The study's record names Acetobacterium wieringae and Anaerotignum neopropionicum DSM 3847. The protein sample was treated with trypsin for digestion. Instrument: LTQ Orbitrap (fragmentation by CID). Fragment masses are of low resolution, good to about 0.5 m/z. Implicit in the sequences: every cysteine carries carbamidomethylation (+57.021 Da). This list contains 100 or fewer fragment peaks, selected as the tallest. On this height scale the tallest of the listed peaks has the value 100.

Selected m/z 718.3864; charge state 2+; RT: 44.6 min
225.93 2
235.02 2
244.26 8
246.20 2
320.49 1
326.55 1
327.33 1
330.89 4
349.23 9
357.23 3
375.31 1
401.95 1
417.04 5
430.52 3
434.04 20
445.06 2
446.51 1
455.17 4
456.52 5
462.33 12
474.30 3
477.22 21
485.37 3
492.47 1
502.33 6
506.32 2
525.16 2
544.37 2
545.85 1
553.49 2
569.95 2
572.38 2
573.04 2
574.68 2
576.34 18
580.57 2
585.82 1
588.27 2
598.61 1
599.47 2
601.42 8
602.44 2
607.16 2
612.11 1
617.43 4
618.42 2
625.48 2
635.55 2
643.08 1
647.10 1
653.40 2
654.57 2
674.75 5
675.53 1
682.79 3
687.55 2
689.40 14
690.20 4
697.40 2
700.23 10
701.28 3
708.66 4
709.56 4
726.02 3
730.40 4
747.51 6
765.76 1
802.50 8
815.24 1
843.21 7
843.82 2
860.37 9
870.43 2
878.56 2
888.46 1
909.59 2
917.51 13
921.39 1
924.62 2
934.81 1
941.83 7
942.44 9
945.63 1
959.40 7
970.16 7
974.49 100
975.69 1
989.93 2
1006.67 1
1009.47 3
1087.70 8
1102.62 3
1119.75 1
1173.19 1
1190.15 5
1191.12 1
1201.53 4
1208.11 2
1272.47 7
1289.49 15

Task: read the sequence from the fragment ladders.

The neutral mass calculated from the precursor m/z 718.3864 and charge 2+ is 1434.758 Da.

Beginning at water plus a proton (19.018), read the y ions from the C-terminus:
y(n) 477.22: +458.20 = residues left unassigned
y(n) 576.34: +99.12 = V
y(n) 689.40: +113.06 = L/I
y(n) 802.50: +113.10 = L/I
y(n) 917.51: +115.01 = D
y(n) 974.49: +56.98 = G
y(n) 1087.70: +113.21 = L/I
y(n) 1201.53: +113.83 = N
Whole peptide (MH+) minus the last y ion: 234.24 = perhaps A + Y, or F + S, or H + P, or M(+15.99) + S (order unknown)

b series, N-terminal end first, starting from the mass of a proton (1.007):
b2 235.02: +234.01 = perhaps A + Y, or F + S, or H + P, or M(+15.99) + S (order unknown)
b3 349.23: +114.21 = N
b4 462.33: +113.10 = L/I
b(n) 747.51: +285.18 = perhaps E + R, or V + W (order unknown)
b(n) 860.37: +112.86 = L/I
b(n) 959.40: +99.03 = V
b(n) 1289.49: +330.09 = residues left unassigned
Subtracting water and the last b ion from MH+: 128.26 = K/Q

Putting the steps together: [234.01 Da]NLGDLLV[330.09 Da](K/Q). This is not a full sequence. L is written for L/I.

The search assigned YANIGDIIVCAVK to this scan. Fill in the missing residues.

YA weighs 234.100, for the gap of 234.01.
C(cam)AV weighs 330.136, for the gap of 330.09.
Total: 1434.754 Da calculated, 1434.758 Da from the precursor.

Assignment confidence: 99%
What each peak is: 477.22 (y4), 576.34 (y5), 689.40 (y6), 802.50 (y7), 917.51 (y8), 974.49 (y9), 1087.70 (y10), 1201.53 (y11), 601.42 (y11++), 235.02 (b2), 349.23 (b3), 462.33 (b4), 747.51 (b7), 860.37 (b8), 959.40 (b9), 1289.49 (b12), 445.06 (b4-NH3), 502.33 (b5-NH3), 730.40 (b7-NH3), 942.44 (b9-NH3), 1102.62 (b10-NH3), 434.04 (a4), 709.56 (precursor-H2O++), 690.20 (y6 isotope)